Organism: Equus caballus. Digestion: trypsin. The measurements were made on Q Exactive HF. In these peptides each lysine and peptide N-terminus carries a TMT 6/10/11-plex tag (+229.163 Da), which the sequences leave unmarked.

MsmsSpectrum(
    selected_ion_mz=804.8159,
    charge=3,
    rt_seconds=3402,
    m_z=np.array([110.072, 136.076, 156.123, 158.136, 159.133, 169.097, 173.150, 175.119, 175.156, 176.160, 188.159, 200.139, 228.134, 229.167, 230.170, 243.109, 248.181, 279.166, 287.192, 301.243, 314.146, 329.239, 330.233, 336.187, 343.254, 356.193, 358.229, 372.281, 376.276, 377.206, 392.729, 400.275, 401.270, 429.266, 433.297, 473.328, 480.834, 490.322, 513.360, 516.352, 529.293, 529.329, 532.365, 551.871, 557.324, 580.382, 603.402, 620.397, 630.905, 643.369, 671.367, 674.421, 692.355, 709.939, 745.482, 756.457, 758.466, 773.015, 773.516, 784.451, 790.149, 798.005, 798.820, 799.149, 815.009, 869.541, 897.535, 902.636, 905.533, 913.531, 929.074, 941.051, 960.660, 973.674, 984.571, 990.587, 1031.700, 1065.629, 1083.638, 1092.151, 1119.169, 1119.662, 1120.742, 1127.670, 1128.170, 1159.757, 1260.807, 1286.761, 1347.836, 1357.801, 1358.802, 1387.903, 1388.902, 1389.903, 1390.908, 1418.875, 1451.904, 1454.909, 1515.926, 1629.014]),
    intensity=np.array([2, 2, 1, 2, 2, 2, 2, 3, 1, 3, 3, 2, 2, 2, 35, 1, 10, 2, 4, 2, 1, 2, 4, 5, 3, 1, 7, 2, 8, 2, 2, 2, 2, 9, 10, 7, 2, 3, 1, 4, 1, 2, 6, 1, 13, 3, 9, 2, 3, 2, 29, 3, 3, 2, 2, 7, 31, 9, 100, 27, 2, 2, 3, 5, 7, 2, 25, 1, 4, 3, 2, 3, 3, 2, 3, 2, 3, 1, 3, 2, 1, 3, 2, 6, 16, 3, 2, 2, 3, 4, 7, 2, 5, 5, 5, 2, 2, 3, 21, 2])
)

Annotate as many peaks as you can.
* 376.276 = y(1)
* 433.297 = y(2)
* 532.365 = y(3)
* 603.402 = y(4)
* 960.660 = y(5)
* 480.834 = y(5)²⁺
* 1031.700 = y(6)
* 516.352 = y(6)²⁺
* 551.871 = y(7)²⁺
* 1159.757 = y(8)
* 580.382 = y(8)²⁺
* 1260.807 = y(9)
* 630.905 = y(9)²⁺
* 1347.836 = y(10)
* 674.421 = y(10)²⁺
* 1418.875 = y(11)
* 709.939 = y(11)²⁺
* 1515.926 = y(12)
* 758.466 = y(12)²⁺
* 1629.014 = y(13)
* 815.009 = y(13)²⁺
* 287.192 = b(1)
* 358.229 = b(2)
* 429.266 = b(3)
* 557.324 = b(4)
* 671.367 = b(5)
* 784.451 = b(6)
* 897.535 = b(7)
* 1065.629 = b(9)
* 905.533 = b(15)²⁺
* 941.051 = b(16)²⁺
* 990.587 = b(17)²⁺
* 330.233 = a(2)
* 401.270 = a(3)
* 529.329 = a(4)
* 643.369 = a(5)
* 756.457 = a(6)
* 869.541 = a(7)
* 798.820 = precursor-H2O³⁺
* 799.149 = precursor-NH3³⁺
* 169.097 = internal-PA
* 200.139 = internal-NI-CO
* 228.134 = internal-NI
* 243.109 = internal-QN
* 314.146 = internal-AQN
* 356.193 = internal-QNI
* 230.170 = cleaved tag

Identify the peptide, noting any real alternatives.
GAAQNIIPASTGAAKAVGK
Chance of being right: 0.99
Next best: n/a

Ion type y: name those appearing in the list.
y1, y2, y3, y4, y5, y6, y7, y8, y9, y10, y11, y12 and y13.

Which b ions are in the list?
b1, b2, b3, b4, b5, b6, b7, b9, b15, b16 and b17.